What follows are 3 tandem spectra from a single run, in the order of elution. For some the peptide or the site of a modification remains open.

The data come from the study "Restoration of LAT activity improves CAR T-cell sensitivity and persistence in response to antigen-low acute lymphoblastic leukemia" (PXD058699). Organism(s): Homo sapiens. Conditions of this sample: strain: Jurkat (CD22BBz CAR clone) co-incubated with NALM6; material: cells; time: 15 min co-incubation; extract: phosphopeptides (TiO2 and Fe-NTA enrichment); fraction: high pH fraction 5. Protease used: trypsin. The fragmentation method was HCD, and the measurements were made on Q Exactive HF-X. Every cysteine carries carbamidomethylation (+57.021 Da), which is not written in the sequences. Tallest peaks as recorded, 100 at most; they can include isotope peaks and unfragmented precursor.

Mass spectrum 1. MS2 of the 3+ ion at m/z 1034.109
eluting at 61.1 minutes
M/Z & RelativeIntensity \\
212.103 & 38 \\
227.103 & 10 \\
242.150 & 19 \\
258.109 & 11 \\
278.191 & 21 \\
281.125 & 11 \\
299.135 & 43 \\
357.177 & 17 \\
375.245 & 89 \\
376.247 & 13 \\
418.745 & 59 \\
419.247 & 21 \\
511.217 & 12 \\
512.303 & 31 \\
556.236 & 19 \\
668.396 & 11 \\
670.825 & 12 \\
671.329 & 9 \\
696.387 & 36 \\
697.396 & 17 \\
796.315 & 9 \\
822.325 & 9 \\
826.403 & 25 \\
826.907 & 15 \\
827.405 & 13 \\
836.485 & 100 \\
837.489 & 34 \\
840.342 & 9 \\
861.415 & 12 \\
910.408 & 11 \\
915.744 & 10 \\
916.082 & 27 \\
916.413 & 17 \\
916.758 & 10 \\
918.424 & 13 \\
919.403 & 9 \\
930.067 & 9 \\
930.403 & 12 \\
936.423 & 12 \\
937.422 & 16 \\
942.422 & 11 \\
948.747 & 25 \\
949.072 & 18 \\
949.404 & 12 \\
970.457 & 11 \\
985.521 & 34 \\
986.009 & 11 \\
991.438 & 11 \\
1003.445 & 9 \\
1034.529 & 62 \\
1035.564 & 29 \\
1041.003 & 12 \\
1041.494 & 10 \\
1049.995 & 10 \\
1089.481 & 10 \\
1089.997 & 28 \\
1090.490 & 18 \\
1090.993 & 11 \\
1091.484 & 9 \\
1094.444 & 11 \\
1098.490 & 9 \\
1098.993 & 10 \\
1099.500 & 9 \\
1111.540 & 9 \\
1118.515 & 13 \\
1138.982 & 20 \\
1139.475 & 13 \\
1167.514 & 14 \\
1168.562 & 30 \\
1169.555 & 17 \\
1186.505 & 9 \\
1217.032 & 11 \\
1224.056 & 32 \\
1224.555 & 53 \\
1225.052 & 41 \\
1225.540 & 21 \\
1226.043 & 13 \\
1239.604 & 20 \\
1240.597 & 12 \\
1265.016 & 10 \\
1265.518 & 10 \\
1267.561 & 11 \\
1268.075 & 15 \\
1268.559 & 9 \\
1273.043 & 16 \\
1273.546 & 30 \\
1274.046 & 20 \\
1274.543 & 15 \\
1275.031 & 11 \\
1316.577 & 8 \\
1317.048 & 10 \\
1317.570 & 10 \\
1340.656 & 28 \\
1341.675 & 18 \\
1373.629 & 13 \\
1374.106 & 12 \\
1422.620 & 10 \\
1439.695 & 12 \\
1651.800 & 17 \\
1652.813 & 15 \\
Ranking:
* AGEPNSPDAEEANS[Phospho]PDVTAGCDPAGVHPPR[Label:13C(6)], probability 0.99
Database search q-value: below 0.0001; Protein's organism: Homo sapiens; Order not fixed by the main ion series: A1-E3, P4-N5, P7-S14, P15-V17, C21-D22, P23-A24, G25-V26, P29-R30
Annotated peaks:
836.485 y8
375.245 y3
418.745 y8++
1224.555 y24-H3PO4++ iso1
299.135 internal-PNS
1225.052 y24-H3PO4++ iso2
212.103 internal-PN
837.489 y8 iso1
1224.056 y24-H3PO4++
512.303 y4
1168.562 y11
1273.546 y24++ iso1
1340.656 y13
826.403 y16++
278.191 y2
419.247 y8++ iso1
1274.046 y24++ iso2
1239.604 y12
556.236 b6
1651.800 y16
1273.043 y24++
826.907 y16++ iso1
1274.543 y24++ iso3
1652.813 y16 iso1
827.405 y16++ iso2
376.247 y3 iso1
670.825 y13++
1240.597 y12 iso1
511.217 internal-PNSPD
668.396 y6
281.125 internal-PNS-H2O
258.109 b3
1267.561 y25-H3PO4++
227.103 internal-EP
1111.540 y10
822.325 b9-NH3
671.329 y13++ iso1
1316.577 y25++

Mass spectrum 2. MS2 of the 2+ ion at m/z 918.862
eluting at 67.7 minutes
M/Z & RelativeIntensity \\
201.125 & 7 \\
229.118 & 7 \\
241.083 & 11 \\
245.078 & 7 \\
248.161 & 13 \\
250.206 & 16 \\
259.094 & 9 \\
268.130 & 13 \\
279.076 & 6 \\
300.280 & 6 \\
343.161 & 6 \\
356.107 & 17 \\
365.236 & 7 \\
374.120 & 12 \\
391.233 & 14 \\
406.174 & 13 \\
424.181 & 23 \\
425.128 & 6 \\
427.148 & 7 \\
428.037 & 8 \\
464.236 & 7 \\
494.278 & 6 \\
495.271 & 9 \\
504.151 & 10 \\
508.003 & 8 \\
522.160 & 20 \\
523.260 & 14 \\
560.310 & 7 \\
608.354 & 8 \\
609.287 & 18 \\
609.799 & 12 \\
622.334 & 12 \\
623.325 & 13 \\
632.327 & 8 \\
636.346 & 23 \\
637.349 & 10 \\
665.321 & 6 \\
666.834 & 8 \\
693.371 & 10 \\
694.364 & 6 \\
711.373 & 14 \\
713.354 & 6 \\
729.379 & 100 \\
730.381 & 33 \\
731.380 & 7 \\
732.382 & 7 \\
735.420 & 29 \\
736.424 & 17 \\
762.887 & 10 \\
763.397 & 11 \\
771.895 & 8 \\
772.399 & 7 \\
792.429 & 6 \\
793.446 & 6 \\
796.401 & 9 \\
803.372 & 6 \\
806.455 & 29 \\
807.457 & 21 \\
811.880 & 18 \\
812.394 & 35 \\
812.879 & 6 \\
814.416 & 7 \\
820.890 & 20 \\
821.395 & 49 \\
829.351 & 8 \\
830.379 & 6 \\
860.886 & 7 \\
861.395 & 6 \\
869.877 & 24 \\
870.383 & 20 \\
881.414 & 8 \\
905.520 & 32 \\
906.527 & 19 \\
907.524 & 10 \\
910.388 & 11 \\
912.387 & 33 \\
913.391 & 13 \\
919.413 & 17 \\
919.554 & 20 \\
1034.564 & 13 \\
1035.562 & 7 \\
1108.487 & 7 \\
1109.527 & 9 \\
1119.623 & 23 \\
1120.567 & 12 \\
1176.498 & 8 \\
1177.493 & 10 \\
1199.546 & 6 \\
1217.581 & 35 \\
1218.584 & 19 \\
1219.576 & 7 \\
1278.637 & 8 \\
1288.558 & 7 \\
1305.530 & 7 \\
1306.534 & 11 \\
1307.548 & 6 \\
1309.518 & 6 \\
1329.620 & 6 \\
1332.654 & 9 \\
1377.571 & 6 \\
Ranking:
* T[Phospho]PSSS[Phospho]PPIT[Phospho]PPASETK, probability 0.70
* T[Phospho]PSS[Phospho]SPPIT[Phospho]PPASETK, probability 0.20
The fragments leave the site open.
Protein's organism: Homo sapiens
Annotated peaks for the first candidate:
729.379 y7
1217.581 y11
730.381 y7 iso1
869.877 prec-H3PO4++
522.160 b5-H3PO4
870.383 prec-H3PO4++ iso1
1218.584 y11 iso1
711.373 y7-H2O
268.130 b3-H3PO4
248.161 y2
910.388 y8
632.327 y6
829.351 b8-H3PO4
464.236 y4
560.310 y11-H3PO4++
731.380 y7 iso2
279.076 b2

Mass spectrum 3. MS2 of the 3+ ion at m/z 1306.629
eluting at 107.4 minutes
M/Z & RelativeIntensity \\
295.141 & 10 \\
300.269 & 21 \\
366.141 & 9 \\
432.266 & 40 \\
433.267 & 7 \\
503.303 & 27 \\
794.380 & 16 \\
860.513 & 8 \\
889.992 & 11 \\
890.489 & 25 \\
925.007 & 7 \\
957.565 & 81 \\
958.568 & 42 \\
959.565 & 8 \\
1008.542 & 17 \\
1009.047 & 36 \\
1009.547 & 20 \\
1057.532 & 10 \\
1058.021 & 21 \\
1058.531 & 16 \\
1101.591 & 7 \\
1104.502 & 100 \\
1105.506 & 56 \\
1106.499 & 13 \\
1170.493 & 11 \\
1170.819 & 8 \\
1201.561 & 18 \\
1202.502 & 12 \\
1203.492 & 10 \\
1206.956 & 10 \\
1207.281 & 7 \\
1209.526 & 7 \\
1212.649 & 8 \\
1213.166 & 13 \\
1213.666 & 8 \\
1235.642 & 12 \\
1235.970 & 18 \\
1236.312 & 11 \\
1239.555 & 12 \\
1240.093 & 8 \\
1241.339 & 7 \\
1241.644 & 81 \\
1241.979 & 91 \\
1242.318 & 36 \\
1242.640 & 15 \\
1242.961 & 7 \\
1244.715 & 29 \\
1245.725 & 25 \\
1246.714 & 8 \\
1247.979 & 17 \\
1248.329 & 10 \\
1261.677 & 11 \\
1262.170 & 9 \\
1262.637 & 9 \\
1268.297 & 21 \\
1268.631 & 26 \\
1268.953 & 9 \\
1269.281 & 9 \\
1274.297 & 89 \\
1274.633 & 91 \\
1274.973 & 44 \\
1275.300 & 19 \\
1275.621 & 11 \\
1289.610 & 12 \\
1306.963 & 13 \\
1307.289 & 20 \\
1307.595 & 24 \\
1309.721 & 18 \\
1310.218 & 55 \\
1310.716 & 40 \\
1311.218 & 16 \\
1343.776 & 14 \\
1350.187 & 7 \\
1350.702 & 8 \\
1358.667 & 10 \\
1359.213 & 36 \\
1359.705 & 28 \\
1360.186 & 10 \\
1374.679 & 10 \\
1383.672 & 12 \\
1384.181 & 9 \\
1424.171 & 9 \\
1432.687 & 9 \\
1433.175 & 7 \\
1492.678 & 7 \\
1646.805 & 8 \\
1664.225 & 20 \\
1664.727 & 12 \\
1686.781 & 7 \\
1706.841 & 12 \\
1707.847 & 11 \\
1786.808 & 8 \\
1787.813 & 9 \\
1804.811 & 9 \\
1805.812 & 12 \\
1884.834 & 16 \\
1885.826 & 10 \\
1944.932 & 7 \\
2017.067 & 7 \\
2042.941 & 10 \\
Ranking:
* SDNSDIR[Label:13C(6)]PSGS[Phospho]PPPPTLPAS[Phospho]PSNHVSSLPPFIAPPGR[Label:13C(6)], probability 0.65
* SDNSDIR[Label:13C(6)]PS[Phospho]GSPPPPTLPAS[Phospho]PSNHVSSLPPFIAPPGR[Label:13C(6)], probability 0.15
* S[Phospho]DNSDIR[Label:13C(6)]PSGSPPPPTLPAS[Phospho]PSNHVSSLPPFIAPPGR[Label:13C(6)], probability 0.05
The fragments leave the site open.
Protein's organism: Homo sapiens
Annotated peaks for the first candidate:
1104.502 b11-H3PO4
957.565 y9
1105.506 b11-H3PO4 iso1
1310.218 y26-H3PO4++ iso1
958.568 y9 iso1
1310.716 y26-H3PO4++ iso2
432.266 y4
1009.047 y20-H3PO4++ iso1
1244.715 y12
503.303 y5
1245.725 y12 iso1
1009.547 y20-H3PO4++ iso2
1309.721 y26-H3PO4++
1201.561 b12-H3PO4
1008.542 y20-H3PO4++
1884.834 b18-NH3
794.380 b7
1311.218 y26-H3PO4++ iso3
1343.776 y13
1805.812 b17 iso1
1706.841 b17-H3PO4
1202.502 b11
1707.847 b17-H3PO4 iso1
889.992 y17++
1057.532 y20++
1885.826 b18-NH3 iso1
1787.813 b17-H2O iso1
1804.811 b17
959.565 y9 iso2
1212.649 y24-H3PO4++
1786.808 b17-H2O
860.513 y8
1350.187 y26-NH3++
433.267 y4 iso1